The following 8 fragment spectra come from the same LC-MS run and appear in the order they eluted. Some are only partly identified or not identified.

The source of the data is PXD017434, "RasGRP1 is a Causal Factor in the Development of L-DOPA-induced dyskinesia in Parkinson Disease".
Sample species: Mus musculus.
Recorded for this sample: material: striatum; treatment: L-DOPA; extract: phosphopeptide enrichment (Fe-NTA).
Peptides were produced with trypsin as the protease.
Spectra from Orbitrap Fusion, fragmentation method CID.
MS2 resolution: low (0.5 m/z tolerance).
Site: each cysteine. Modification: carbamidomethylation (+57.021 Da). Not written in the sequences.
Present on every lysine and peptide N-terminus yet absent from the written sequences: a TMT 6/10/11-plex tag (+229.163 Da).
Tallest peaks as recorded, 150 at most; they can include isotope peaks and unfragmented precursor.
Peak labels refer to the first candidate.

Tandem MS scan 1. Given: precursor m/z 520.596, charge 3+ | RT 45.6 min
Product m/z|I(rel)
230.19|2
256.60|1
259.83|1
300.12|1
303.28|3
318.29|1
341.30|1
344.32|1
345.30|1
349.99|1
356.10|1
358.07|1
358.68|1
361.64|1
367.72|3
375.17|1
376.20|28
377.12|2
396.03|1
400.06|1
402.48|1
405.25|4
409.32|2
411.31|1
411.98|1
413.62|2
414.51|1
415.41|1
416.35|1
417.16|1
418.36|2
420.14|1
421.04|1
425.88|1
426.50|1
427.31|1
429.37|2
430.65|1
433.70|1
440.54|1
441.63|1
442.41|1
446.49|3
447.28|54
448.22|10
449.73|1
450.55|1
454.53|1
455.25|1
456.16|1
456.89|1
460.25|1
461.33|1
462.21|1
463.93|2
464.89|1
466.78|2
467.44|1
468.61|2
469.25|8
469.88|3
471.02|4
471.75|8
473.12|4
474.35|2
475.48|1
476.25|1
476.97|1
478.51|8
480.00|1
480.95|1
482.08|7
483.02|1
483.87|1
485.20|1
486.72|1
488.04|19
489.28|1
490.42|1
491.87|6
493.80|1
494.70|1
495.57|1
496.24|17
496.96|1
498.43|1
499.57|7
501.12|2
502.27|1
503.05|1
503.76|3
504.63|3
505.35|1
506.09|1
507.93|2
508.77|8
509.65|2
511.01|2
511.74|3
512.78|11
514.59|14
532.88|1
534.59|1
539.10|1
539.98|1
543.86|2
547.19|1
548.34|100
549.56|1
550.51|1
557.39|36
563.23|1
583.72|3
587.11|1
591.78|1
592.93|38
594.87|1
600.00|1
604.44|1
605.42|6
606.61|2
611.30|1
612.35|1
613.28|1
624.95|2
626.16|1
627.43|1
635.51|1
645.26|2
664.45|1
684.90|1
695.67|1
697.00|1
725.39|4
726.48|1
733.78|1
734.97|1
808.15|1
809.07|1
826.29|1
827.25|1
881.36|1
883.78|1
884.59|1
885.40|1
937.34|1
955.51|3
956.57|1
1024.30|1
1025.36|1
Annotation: 548.34 b9-H2O²⁺, 447.28 y2, 592.93 b10²⁺, 557.39 b9²⁺, 376.20 y1, 488.04 precursor-H3PO4³⁺, 514.59 precursor-H2O³⁺, 512.78 b8-H2O²⁺, 448.22 y2 iso1, 478.51 b7²⁺, 469.25 b7-H2O²⁺, 605.42 y4, 725.39 b5, 303.28 y4²⁺, 367.72 y5²⁺, 955.51 b7, 377.12 y1 iso1, 543.86 b10-H3PO4²⁺, 606.61 y4 iso1, 726.48 b5 iso1, 956.57 b7 iso1
Best candidate: AGS[+79.9663]AETESAAK 0.75 / AGSAET[+79.9663]ESAAK 0.20
The doubt is over which residue is modified.

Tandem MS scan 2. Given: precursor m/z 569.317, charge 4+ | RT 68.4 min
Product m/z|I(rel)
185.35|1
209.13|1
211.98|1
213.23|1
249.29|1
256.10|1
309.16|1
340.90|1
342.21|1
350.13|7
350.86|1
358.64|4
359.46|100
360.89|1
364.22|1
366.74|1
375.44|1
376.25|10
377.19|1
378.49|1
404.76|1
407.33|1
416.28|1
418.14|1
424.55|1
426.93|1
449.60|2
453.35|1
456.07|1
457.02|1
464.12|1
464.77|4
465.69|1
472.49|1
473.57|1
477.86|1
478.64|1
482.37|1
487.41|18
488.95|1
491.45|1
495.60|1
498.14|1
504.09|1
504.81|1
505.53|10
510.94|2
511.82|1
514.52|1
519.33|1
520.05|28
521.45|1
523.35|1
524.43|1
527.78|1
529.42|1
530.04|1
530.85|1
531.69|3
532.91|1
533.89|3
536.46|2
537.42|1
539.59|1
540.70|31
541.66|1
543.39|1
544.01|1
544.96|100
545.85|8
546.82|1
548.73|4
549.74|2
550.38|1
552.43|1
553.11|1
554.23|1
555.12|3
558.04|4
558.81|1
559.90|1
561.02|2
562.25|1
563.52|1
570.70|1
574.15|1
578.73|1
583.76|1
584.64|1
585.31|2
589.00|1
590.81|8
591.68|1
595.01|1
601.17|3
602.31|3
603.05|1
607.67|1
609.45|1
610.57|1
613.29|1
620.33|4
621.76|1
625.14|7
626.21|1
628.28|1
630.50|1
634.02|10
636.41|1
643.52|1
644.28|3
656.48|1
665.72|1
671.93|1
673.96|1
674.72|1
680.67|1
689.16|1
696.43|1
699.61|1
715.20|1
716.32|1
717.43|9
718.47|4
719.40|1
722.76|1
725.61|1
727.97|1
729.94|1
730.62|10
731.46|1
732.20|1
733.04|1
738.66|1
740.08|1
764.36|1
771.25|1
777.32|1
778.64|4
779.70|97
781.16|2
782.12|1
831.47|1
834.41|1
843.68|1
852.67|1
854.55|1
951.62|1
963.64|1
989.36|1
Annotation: 359.46 y4²⁺, 544.96 precursor-H3PO4⁴⁺, 779.70 b10²⁺, 520.05 b10³⁺ or b11-H3PO4³⁺, 487.41 y2-H2O or b10-H3PO4³⁺, 634.02 b13³⁺, 730.62 b10-H3PO4²⁺, 505.53 y2, 376.25 y1, 717.43 y4, 590.81 b7²⁺ or b12³⁺, 625.14 b8-H3PO4²⁺, 620.33 y3, 718.47 y4 iso1, 464.77 y6²⁺, 601.17 b13-H3PO4³⁺, 555.12 b6²⁺, 377.19 y1 iso1
Best candidate: KHSAILAS[+79.9663]PNPDEK 0.90 / KHS[+79.9663]AILASPNPDEK 0.10
The doubt is over which residue is modified.

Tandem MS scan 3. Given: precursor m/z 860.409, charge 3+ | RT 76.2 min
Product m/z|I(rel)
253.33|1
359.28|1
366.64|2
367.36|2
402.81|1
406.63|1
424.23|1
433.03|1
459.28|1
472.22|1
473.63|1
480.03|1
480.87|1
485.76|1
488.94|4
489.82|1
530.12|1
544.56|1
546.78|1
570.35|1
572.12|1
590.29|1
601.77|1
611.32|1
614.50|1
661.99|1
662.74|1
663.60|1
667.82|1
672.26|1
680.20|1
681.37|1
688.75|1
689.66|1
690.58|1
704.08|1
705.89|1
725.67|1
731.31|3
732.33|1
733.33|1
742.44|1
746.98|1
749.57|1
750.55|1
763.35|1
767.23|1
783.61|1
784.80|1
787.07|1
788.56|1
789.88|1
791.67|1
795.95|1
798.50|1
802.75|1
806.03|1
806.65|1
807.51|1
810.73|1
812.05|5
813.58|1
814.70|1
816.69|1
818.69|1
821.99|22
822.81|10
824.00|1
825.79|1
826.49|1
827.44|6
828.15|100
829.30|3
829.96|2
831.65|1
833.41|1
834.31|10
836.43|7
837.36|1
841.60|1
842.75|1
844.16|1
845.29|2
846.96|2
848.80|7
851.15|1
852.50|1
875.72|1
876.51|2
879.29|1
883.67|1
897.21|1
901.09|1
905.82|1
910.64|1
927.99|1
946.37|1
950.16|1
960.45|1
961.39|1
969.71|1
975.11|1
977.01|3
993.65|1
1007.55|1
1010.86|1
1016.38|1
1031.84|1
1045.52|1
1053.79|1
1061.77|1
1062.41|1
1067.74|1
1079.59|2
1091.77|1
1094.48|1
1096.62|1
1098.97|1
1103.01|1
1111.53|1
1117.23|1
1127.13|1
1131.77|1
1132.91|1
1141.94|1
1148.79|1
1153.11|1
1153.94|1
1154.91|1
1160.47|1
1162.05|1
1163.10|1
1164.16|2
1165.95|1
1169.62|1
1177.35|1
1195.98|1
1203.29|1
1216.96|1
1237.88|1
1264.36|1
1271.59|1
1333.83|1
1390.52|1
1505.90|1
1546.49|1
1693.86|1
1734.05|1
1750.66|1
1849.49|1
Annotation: 828.15 precursor-H3PO4³⁺, 488.94 y6²⁺, 731.31 b5-H3PO4, 732.33 b5-H3PO4 iso1
Best candidate: ESS[+79.9663]ESTNTTIEDEDTKVR 0.35 / ES[+79.9663]SESTNTTIEDEDTKVR 0.35 / ESSES[+79.9663]TNTTIEDEDTKVR 0.10 / something unlisted 0.20
The doubt is over which residue is modified.

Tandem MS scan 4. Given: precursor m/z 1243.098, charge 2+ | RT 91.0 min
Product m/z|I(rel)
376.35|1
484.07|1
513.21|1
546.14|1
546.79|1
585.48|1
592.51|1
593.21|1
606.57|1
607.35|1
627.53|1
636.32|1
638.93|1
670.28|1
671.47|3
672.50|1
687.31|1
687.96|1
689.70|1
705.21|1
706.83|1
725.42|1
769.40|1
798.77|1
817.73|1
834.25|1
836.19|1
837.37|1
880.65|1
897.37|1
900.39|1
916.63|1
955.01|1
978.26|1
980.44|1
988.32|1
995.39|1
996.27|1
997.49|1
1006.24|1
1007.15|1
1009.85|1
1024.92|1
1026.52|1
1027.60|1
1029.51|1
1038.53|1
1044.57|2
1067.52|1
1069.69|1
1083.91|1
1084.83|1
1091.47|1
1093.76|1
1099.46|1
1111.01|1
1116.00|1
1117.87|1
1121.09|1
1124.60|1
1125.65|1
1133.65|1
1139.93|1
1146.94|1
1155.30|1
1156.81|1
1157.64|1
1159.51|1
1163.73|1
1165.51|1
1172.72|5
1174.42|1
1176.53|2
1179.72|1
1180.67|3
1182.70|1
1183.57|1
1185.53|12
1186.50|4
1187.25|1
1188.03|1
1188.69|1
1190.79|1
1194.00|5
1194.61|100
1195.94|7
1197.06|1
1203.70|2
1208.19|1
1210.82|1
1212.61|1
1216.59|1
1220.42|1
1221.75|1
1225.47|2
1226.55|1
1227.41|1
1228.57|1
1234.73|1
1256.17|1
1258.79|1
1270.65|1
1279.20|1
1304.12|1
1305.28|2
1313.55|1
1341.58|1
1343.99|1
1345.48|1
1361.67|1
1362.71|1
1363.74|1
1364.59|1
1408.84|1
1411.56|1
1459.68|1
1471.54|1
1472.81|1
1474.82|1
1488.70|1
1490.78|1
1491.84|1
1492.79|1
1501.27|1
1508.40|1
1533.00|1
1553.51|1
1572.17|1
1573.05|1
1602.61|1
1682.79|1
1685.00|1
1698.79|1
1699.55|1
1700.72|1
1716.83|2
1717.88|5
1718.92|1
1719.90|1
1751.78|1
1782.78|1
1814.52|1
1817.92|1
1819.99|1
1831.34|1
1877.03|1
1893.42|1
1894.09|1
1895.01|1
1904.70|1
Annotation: 671.47 b4-H3PO4, 672.50 b4-H3PO4 iso1
Best candidate: TTRT[+79.9663]PEEGGYSYEISEK 0.35 / TT[+79.9663]RTPEEGGYSYEISEK 0.10 / T[+79.9663]TRTPEEGGYSYEISEK 0.05 / something unlisted 0.50
The doubt is over which residue is modified.

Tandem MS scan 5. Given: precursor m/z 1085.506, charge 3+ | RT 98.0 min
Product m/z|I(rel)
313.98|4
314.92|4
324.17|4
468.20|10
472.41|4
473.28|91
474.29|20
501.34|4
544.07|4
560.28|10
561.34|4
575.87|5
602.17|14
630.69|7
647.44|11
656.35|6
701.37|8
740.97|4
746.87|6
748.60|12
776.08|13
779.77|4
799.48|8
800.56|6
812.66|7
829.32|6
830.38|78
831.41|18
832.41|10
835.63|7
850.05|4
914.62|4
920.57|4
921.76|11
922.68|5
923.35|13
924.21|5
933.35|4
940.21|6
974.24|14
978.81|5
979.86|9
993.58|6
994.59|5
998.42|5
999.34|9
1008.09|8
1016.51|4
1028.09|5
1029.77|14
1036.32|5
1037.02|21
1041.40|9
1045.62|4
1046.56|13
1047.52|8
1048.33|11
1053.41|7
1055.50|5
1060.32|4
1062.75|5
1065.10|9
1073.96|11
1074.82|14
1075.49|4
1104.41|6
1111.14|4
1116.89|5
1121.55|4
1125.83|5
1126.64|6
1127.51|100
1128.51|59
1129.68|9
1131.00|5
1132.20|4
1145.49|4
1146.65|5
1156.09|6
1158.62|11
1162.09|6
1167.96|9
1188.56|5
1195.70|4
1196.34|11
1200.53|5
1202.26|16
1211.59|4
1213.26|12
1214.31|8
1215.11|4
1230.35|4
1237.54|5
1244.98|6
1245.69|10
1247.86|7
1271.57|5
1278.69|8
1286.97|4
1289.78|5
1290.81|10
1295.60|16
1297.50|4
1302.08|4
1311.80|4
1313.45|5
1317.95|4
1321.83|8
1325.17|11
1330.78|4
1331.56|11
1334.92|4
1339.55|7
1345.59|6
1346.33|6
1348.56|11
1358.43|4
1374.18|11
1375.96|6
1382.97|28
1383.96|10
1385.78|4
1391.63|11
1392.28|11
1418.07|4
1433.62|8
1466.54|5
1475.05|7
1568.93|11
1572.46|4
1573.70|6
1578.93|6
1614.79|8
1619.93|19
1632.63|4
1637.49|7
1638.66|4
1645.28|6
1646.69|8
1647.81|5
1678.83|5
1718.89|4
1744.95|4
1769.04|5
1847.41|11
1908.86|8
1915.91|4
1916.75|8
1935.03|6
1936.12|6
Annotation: 1127.51 b9, 473.28 y2, 830.38 b6, 1128.51 b9 iso1, 474.29 y2 iso1, 831.41 b6 iso1, 1295.60 b25-H2O²⁺, 748.60 y5, 1213.26 y23²⁺, 1348.56 b26²⁺, 647.44 y4, 560.28 y3, 1646.69 b14, 701.37 b5, 993.58 y8, 998.42 b8, 1647.81 b14 iso1, 561.34 y3 iso1, 501.34 b3
Best candidate: EAAEAEPAEPSS[+79.9663]PAAEAEGASASSTSSPK 0.65 / EAAEAEPAEPSSPAAEAEGAS[+79.9663]ASSTSSPK 0.30
The doubt is over which residue is modified.

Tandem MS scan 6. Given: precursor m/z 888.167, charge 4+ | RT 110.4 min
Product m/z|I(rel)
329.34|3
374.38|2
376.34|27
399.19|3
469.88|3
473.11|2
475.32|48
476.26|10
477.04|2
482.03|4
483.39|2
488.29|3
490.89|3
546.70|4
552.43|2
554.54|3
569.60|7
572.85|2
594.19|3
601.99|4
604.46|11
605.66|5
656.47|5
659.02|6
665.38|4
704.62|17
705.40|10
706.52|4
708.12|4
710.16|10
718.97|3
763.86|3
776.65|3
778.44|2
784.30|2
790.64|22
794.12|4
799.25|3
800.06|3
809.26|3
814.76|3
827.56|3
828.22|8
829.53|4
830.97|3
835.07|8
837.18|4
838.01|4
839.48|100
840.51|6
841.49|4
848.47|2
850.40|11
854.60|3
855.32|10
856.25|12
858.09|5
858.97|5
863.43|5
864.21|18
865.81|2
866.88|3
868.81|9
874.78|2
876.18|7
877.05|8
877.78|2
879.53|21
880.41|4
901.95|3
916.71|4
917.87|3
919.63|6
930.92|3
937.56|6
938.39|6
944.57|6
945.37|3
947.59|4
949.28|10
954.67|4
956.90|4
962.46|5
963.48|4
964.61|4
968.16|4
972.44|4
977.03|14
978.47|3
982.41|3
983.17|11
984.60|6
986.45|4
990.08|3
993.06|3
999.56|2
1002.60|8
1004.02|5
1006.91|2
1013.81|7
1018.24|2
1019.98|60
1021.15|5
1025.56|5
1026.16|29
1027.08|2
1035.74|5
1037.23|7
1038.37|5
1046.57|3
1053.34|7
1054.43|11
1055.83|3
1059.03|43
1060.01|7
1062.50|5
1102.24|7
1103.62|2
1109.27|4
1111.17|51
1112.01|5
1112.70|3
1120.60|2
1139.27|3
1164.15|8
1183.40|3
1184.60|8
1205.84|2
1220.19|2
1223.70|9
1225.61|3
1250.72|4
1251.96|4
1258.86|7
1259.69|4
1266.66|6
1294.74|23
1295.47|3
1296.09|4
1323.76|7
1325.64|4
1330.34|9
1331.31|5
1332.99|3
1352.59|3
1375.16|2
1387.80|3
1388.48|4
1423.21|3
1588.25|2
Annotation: 1111.17 b16²⁺, 475.32 y2, 376.34 y1, 1294.74 b20²⁺, 604.46 y3, 1054.43 b8, 476.26 y2 iso1, 705.40 y4, 1223.70 b18²⁺, 1330.34 b21²⁺, 944.57 y7-H2O, 962.46 y7, 706.52 y4 iso1, 963.48 y7 iso1, 1183.40 b9
Best candidate: AEGAGT[+79.9663]EEEGT[+79.9663]PKESEPQAAADATEVK 0.90

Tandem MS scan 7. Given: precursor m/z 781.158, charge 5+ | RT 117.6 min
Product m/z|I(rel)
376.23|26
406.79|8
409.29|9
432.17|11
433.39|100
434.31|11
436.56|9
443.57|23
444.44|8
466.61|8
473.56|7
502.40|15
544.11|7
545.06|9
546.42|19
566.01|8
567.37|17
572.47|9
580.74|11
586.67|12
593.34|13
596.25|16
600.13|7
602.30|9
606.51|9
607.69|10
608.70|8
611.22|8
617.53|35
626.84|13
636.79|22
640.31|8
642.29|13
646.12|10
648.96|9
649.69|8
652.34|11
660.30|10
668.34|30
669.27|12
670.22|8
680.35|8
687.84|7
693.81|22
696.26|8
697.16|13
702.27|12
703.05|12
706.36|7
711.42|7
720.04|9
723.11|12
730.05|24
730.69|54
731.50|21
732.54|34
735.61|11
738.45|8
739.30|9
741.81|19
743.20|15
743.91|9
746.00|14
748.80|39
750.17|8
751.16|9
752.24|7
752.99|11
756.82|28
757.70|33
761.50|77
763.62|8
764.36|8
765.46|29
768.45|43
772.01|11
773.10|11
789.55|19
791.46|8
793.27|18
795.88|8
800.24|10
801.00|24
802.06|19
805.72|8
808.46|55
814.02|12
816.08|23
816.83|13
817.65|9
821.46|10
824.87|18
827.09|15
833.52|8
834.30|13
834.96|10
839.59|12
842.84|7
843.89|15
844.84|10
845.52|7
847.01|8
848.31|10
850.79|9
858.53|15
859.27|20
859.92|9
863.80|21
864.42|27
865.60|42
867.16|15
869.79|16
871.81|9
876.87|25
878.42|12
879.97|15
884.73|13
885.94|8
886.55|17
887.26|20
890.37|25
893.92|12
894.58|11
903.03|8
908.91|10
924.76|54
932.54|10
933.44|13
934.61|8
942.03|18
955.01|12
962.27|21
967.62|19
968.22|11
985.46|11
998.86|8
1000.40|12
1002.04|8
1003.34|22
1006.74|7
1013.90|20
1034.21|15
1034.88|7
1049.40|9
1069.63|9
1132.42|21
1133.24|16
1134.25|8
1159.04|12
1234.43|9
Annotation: 433.39 y2, 761.50 precursor-H3PO4⁵⁺, 730.69 y16³⁺, 376.23 y1, 1003.34 b8, 1132.42 b9, 546.42 y3, 789.55 y5, 886.55 y6, 1133.24 b9 iso1, 702.27 b5, 434.31 y2 iso1, 660.30 y4, 1002.04 y14²⁺
Best candidate: GGQDDDDAET[+79.9663]GLTEGEGEGEEEKEPENLGK 0.50 / GGQDDDDAETGLT[+79.9663]EGEGEGEEEKEPENLGK 0.45
The doubt is over which residue is modified.

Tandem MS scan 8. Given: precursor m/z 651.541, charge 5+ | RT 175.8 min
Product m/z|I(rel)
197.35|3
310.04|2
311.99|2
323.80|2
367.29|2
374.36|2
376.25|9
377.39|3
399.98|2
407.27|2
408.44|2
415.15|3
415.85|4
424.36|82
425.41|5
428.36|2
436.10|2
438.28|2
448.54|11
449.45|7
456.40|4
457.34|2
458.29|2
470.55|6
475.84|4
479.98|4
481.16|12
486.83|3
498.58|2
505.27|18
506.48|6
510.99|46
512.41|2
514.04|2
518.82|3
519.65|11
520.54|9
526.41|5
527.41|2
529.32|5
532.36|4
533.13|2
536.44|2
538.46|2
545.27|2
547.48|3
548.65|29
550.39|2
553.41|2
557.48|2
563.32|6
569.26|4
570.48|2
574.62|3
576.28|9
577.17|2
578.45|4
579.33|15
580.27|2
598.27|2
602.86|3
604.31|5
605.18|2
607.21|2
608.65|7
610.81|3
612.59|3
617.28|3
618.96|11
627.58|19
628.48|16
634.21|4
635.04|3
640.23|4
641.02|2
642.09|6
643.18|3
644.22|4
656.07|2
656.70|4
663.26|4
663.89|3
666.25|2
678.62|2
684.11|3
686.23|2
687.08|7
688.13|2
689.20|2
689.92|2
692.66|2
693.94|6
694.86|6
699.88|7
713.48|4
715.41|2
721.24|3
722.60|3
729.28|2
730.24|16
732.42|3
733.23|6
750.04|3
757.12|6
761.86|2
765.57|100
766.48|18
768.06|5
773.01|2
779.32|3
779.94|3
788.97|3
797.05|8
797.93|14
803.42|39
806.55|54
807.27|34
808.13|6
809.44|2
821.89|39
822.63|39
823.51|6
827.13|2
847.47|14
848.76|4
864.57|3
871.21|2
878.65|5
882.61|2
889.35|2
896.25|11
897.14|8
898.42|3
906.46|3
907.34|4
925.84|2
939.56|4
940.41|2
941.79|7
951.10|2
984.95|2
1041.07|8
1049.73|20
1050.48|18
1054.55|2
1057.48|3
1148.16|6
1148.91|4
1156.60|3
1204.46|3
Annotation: 765.57 b12²⁺, 424.36 y6²⁺, 806.55 y14²⁺, 821.89 b13²⁺, 1049.73 b18²⁺, 505.27 y2, 730.24 b11²⁺, 579.33 y9²⁺, 847.47 y6, 797.93 y14-NH3²⁺ or y14-H2O²⁺, 576.28 y3, 376.25 y1, 663.26 y4, 377.39 y1 iso1, 1156.60 y9, 773.01 b13-H3PO4²⁺, 577.17 y3 iso1
Best candidate: RGSGSVDET[+79.9663]LFALPAASEPVIPSSAEK 0.60 / RGSGS[+79.9663]VDETLFALPAASEPVIPSSAEK 0.25 / RGS[+79.9663]GSVDETLFALPAASEPVIPSSAEK 0.10
The doubt is over which residue is modified.